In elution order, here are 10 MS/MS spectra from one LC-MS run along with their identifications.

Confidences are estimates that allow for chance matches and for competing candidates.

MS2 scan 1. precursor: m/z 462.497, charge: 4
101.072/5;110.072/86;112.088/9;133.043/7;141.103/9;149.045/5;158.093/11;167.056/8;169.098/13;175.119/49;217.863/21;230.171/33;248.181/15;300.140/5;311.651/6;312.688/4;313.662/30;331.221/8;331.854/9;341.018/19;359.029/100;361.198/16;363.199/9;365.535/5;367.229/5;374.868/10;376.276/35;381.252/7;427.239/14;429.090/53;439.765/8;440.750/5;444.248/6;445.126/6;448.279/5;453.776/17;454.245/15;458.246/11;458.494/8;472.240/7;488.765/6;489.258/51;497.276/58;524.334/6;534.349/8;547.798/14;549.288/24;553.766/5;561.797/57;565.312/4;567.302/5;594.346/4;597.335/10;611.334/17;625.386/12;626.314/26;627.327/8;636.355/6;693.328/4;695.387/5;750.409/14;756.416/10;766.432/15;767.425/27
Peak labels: [(175.119, "y1"), (361.198, "y2"), (489.258, "y3"), (626.314, "y4"), (313.662, "y4²⁺"), (363.199, "y5²⁺"), (553.766, "y8²⁺"), (439.765, "b5²⁺"), (497.276, "b6²⁺"), (331.854, "b6³⁺"), (561.797, "b7²⁺"), (374.868, "b7³⁺"), (611.334, "b8²⁺"), (158.093, "y1-NH3"), (488.765, "b6-NH3²⁺"), (458.246, "p-NH3⁴⁺"), (101.072, "immonium Q"), (110.072, "immonium H"), (112.088, "immonium R-NH3"), (230.171, "cleaved tag"), (458.494, "p-NH3⁴⁺ iso1")]
Call: (+229.16)-RNQLHDEVHQWR (99%)

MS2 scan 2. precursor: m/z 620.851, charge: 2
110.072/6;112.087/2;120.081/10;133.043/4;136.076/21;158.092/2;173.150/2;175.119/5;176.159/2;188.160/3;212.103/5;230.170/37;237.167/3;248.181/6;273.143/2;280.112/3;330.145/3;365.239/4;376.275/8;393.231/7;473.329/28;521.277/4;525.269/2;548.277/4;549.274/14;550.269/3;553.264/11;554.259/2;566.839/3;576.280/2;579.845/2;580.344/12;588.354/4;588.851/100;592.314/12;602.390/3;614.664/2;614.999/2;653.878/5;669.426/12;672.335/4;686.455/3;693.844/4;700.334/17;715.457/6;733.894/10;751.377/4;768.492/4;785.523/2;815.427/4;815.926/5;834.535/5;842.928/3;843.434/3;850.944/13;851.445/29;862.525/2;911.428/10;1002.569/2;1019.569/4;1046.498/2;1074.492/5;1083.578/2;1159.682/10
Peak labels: [(175.119, "y1"), (715.457, "b5"), (862.525, "b6"), (158.092, "y1-NH3"), (834.535, "a6"), (588.851, "p-CH4SO²⁺"), (112.087, "immonium R-NH3"), (120.081, "immonium F"), (230.170, "cleaved tag")]
Call: (+229.16)-TGTILFM(+15.99)GR (90%)
Probable co-eluting peptide: (+229.16)-YC(+57.02)FPNYVGRPK(+229.16), 3+, precursor 620.34. Ions: y1 376.275, y2 473.329, b2 553.264, y4 686.455, b3 700.334, y5 785.523, b5 911.428, b6 1074.492, y8 1159.682

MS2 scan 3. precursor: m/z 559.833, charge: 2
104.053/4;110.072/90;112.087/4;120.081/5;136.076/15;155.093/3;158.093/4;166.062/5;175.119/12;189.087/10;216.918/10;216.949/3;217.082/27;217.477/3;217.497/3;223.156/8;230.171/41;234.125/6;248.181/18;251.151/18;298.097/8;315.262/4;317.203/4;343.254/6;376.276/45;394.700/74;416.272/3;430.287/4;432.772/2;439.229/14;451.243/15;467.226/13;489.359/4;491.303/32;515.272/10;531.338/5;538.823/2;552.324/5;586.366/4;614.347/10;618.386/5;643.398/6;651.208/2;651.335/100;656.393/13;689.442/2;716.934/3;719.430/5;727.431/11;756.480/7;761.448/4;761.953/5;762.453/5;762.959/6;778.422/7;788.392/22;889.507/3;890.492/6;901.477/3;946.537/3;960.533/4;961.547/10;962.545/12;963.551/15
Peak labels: [(175.119, "y1"), (317.203, "b1"), (416.272, "b2"), (643.398, "b5"), (756.480, "b6"), (158.093, "y1-NH3"), (104.053, "immonium M"), (112.087, "immonium R-NH3"), (230.171, "cleaved tag")]
Call: (+229.16)-SVVAGLMGR (90%)

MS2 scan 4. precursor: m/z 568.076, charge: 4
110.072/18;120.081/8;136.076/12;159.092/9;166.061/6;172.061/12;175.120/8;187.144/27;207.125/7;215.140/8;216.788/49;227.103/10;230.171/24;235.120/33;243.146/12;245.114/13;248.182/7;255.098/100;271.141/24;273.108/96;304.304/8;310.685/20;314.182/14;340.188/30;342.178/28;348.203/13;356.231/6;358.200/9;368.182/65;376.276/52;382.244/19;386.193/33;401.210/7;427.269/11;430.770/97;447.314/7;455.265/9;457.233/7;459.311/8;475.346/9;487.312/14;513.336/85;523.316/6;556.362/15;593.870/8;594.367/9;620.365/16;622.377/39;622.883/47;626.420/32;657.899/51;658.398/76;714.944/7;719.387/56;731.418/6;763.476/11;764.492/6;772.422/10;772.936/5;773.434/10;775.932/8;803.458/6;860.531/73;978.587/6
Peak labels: [(376.276, "y1"), (523.316, "y2"), (620.365, "y3"), (310.685, "y3²⁺"), (719.387, "b8²⁺"), (775.932, "b9²⁺"), (459.311, "y2-CH4SO"), (136.076, "immonium Y"), (230.171, "cleaved tag")]
Call: (+229.16)-EK(+229.16)ENLSYDLVPM(+15.99)K(+229.16) (90%)

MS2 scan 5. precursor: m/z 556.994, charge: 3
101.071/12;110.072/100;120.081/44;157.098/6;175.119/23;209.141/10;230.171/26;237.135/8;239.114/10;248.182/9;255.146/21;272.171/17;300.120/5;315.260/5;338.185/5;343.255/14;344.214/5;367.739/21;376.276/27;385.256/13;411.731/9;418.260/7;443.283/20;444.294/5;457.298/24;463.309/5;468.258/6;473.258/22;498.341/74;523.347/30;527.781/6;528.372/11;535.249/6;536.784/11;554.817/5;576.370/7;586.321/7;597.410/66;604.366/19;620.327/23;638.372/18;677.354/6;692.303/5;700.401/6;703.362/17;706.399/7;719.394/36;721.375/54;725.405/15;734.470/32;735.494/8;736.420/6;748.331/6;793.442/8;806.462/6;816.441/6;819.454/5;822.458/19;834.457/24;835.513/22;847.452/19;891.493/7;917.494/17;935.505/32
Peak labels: [(175.119, "y1"), (272.171, "y2"), (385.256, "y3"), (498.341, "y4"), (597.410, "y5"), (734.470, "y6"), (367.739, "y6²⁺"), (835.513, "y7"), (418.260, "y7²⁺"), (344.214, "b1"), (473.258, "b2"), (620.327, "b3"), (721.375, "b4"), (834.457, "b5"), (935.505, "b6"), (536.784, "b7²⁺"), (586.321, "b8²⁺"), (255.146, "y2-NH3"), (703.362, "b4-H2O"), (816.441, "b5-H2O"), (917.494, "b6-H2O"), (527.781, "b7-H2O²⁺"), (806.462, "a5"), (209.141, "internal-HV-CO"), (237.135, "internal-HV"), (239.114, "internal-TH"), (338.185, "internal-THV"), (110.072, "immonium H"), (120.081, "immonium F"), (230.171, "cleaved tag")]
Call: (+229.16)-NEFTITHVLIPR (99%)
Probable co-eluting peptide: (+229.16)-LNFDQPSDFK(+229.16), 3+, precursor 556.97. Ions: y1 376.276, b2 457.298, y2 523.347, b3 604.366, y3 638.372, b4 719.394, y4 725.405, y5 822.458, b5 847.452

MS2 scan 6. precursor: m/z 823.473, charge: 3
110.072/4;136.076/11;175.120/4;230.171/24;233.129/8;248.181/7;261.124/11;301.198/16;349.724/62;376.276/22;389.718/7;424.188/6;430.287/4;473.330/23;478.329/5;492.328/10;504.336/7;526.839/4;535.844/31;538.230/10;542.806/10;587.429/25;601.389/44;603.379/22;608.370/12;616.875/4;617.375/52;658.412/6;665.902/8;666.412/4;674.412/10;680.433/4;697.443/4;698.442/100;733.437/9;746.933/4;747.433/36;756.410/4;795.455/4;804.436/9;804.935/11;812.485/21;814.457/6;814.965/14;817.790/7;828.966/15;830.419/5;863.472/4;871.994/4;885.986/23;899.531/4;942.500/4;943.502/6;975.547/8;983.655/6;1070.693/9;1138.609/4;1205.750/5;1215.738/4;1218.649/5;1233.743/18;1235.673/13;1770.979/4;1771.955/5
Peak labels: [(376.276, "y1"), (504.336, "y2"), (601.389, "y3"), (301.198, "y3²⁺"), (698.442, "y4"), (349.724, "y4²⁺"), (812.485, "y5"), (975.547, "y6"), (1138.609, "y7"), (1235.673, "y8"), (587.429, "b1"), (983.655, "b4"), (492.328, "b4²⁺"), (535.844, "b5²⁺"), (1233.743, "b6"), (617.375, "b6²⁺"), (665.902, "b7²⁺"), (747.433, "b8²⁺"), (828.966, "b9²⁺"), (1770.979, "b10"), (885.986, "b10²⁺"), (680.433, "y4-H2O"), (795.455, "y5-NH3"), (1218.649, "y8-NH3"), (526.839, "b5-H2O²⁺"), (1215.738, "b6-H2O"), (608.370, "b6-H2O²⁺"), (1205.750, "a6"), (817.790, "p-NH3³⁺"), (233.129, "internal-YP-CO"), (261.124, "internal-YP"), (424.188, "internal-YPY"), (538.230, "internal-PYYN"), (136.076, "immonium Y"), (230.171, "cleaved tag")]
Call: (+229.16)-K(+229.16)PWLSYPYYNPPQK(+229.16) (99%)

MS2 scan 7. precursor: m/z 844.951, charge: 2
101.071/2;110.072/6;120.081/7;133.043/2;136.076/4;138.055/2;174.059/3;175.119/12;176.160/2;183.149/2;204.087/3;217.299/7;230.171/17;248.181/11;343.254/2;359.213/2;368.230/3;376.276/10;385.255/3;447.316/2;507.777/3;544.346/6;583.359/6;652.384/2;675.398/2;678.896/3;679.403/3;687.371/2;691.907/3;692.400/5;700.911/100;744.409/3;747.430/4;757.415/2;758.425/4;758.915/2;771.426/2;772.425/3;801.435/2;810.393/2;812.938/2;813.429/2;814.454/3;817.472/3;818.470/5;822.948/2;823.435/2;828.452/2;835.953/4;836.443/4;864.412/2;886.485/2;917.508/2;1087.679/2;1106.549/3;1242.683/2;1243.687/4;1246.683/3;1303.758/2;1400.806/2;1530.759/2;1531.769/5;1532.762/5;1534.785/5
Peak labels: [(175.119, "y1"), (385.255, "y3"), (583.359, "y5"), (1087.679, "y7"), (544.346, "y7²⁺"), (1303.758, "y9"), (652.384, "y9²⁺"), (1400.806, "y10"), (700.911, "y10²⁺"), (758.425, "y11²⁺"), (174.059, "b1"), (1106.549, "b7"), (368.230, "y3-NH3"), (691.907, "y10-H2O²⁺"), (692.400, "y10-NH3²⁺"), (835.953, "p-H2O²⁺"), (836.443, "p-NH3²⁺"), (120.081, "immonium F"), (230.171, "cleaved tag")]
Call: (+42.01)-MDPSEFK(+229.16)PTPLR (99%)

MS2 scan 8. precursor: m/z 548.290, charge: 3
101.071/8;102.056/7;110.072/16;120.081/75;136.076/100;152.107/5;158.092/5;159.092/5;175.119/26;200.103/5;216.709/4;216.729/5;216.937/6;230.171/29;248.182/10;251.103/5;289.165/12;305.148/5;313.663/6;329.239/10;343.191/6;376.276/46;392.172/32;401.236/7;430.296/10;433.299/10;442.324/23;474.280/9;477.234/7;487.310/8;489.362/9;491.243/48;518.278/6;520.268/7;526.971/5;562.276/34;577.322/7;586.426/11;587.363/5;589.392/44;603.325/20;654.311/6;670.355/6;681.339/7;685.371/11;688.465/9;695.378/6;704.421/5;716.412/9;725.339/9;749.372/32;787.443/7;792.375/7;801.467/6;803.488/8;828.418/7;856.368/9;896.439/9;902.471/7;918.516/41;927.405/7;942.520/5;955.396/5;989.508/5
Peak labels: [(175.119, "y1"), (392.172, "y3"), (491.243, "y4"), (562.276, "y5"), (725.339, "y6"), (955.396, "y8"), (329.239, "b1"), (442.324, "b2"), (589.392, "b3"), (688.465, "b4"), (803.488, "b5"), (918.516, "b6"), (158.092, "y1-NH3"), (120.081, "immonium F"), (136.076, "immonium Y"), (230.171, "cleaved tag")]
Call: (+229.16)-VIFVDDYAVGC(+57.02)R (99%)

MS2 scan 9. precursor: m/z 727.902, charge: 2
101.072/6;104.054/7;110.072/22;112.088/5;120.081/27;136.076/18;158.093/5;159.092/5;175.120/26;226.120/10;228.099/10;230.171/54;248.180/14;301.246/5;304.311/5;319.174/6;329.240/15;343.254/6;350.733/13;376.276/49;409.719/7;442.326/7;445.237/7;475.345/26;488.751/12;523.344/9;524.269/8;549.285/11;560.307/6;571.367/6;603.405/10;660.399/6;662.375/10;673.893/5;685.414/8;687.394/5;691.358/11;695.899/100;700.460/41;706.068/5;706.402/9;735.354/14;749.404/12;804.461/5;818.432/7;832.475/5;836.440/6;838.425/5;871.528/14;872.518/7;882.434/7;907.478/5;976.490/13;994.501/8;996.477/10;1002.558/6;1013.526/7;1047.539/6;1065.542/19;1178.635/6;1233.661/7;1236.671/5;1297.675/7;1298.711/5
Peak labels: [(175.120, "y1"), (329.240, "b1"), (442.326, "b2"), (571.367, "b3"), (685.414, "b4"), (832.475, "b5"), (158.093, "y1-NH3"), (301.246, "a1"), (695.899, "p-CH4SO²⁺"), (104.054, "immonium M"), (112.088, "immonium R-NH3"), (120.081, "immonium F"), (230.171, "cleaved tag")]
Call: (+229.16)-VLENFLTM(+15.99)SR (90%)
Probable co-eluting peptide: (+229.16)-FGDLSSASAIMGNPQVK(+229.16), 3+, precursor 727.40. Ions: y1 376.276, y2 475.345, y3 603.405, b4 662.375, y4 700.460, b5 749.404, b6 836.440, y6 871.528, b7 907.478, y7 1002.558, b9 1065.542, b10 1178.635

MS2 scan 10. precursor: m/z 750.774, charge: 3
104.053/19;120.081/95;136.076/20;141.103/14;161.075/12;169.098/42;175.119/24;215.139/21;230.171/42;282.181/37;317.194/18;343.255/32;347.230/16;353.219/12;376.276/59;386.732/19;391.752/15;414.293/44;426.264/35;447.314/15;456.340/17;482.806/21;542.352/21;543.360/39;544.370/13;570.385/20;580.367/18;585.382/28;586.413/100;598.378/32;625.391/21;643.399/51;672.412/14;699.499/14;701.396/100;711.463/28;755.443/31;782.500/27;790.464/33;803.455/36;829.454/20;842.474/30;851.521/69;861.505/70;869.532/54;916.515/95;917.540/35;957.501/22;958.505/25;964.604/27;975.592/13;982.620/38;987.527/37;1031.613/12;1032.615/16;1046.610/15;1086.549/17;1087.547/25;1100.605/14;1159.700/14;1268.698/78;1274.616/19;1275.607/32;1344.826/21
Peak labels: [(175.119, "y1"), (701.396, "y7"), (829.454, "y8"), (987.527, "y10"), (1100.605, "y11"), (1268.698, "y13"), (414.293, "b2"), (598.378, "b4"), (711.463, "b5"), (782.500, "b6"), (869.532, "b7"), (982.620, "b8"), (580.367, "b4-H2O"), (851.521, "b7-H2O"), (964.604, "b8-H2O"), (570.385, "a4"), (282.181, "internal-LPA"), (353.219, "internal-PALA"), (230.171, "cleaved tag")]
Call: (+229.16)-ALPSLASLPALASQPALASSR (98%)
Probable co-eluting peptide: (+229.16)-LLESMIPIK(+229.16), 2+, precursor 751.48. Ions: y1 376.276, b2 456.340, b3 585.382, y3 586.413, b4 672.412, y4 699.499, b5 803.455, y7 1046.610, y8 1159.700

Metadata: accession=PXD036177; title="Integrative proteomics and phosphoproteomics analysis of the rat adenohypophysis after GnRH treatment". The sample was taken from Rattus norvegicus. Experimental condition: material: adenohypophysis; multiplexed conditions: negative control and GnRH (gonadorelin) treated. The peptides come from proteins digested with trypsin. Acquisition: HCD on Q Exactive HF.